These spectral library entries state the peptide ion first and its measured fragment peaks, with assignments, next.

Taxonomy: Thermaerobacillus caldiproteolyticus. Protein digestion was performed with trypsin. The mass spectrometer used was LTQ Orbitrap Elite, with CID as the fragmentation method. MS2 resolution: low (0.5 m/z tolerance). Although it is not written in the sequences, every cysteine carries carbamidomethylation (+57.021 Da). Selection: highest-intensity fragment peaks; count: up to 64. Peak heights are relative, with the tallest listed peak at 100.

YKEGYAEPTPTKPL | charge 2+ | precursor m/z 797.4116
229.1 : 16 = y2
292.1 : 12 = b2
309.3 : 7
327.3 : 17
341.2 : 11
357.3 : 43 = y3
421.3 : 15 = b3
422.4 : 11
440.3 : 22 = y4-18
470.3 : 14
471.5 : 10
507.4 : 7
509.3 : 7
525.4 : 11
555.3 : 20 = y5
556.3 : 10 = y5 M+1
569.3 : 13
579.5 : 8
641.3 : 12 = b5
650.5 : 10
651.5 : 6
674.2 : 9
683.2 : 15
683.8 : 7
684.5 : 7
691.6 : 9
694.5 : 7 = b6-18
712.3 : 19 = b6
713.5 : 7 = b6 M+1
733.1 : 17
734.4 : 9
735.2 : 7
744.2 : 7
744.9 : 12
752.5 : 7
753.4 : 48 = y7
754.4 : 23 = y7 M+1
761.5 : 6
766.1 : 9
775.5 : 13
778.5 : 17
779.4 : 35
780.6 : 7
787.8 : 16
788.6 : 10
823.5 : 9
841.3 : 50 = b7
842.5 : 16 = b7 M+1
864.6 : 16
882.6 : 9 = y8
953.6 : 32 = y9
1021.6 : 8 = b9-18
1022.6 : 7
1039.4 : 50 = b9
1040.4 : 19 = b9 M+1
1173.7 : 17 = y11
1174.8 : 17
1220.7 : 7
1237.7 : 23 = b11
1238.7 : 15 = b11 M+1
1302.7 : 43 = y12
1303.8 : 23 = y12 M+1
1365.6 : 100 = b12
1366.6 : 79 = b12 M+1
Confidence in the match: near certain, 99%